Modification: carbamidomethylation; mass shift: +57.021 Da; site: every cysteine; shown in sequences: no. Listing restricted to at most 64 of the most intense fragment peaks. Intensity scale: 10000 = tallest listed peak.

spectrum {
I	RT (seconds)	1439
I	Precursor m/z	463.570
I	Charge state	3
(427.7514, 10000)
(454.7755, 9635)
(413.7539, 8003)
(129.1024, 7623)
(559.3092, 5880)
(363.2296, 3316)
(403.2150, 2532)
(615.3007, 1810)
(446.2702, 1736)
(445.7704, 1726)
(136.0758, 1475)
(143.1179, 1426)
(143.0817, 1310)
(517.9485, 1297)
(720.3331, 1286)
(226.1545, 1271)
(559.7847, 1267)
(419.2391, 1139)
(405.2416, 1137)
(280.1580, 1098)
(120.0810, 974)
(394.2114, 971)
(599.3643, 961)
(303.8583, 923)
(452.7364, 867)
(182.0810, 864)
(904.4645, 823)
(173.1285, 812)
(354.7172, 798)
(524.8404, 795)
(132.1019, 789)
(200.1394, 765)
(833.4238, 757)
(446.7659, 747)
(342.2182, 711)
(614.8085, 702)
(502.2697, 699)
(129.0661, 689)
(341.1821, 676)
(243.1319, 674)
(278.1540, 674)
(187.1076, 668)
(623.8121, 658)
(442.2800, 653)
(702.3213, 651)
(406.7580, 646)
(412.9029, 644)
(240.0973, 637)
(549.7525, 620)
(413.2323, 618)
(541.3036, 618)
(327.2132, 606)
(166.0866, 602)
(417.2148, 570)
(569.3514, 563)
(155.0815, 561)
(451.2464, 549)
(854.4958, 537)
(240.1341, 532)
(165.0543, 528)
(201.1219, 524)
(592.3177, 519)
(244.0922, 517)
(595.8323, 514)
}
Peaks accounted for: 132.1019 y1 | 833.4238 y6 | 417.2148 y6^2 | 904.4645 y7 | 452.7364 y7^2 | 502.2697 y8^2 | 559.7847 y9^2 | 623.8121 y10^2 | 143.0817 b2 | 243.1319 y2-H2O | 614.8085 y10-H2O^2 | 615.3007 y10-NH3^2
Candidate sequences:
#1 AAQDVAQRCKEL | 0.90
Modified residues: only the fixed ones
Formula: C56H97N19O20S
Theoretical neutral mass: 1387.6878 Da
Bonds covered: 6 of 11
Taxon: Homo sapiens
Order not shown by the fragments: Q7-E11

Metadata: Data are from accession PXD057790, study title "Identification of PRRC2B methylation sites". Taxon: Homo sapiens. Sample details: strain: HEK 293T; extract: chymotrypsin digest. Digestion protease: chymotrypsin. Run on Q Exactive, fragmented with HCD.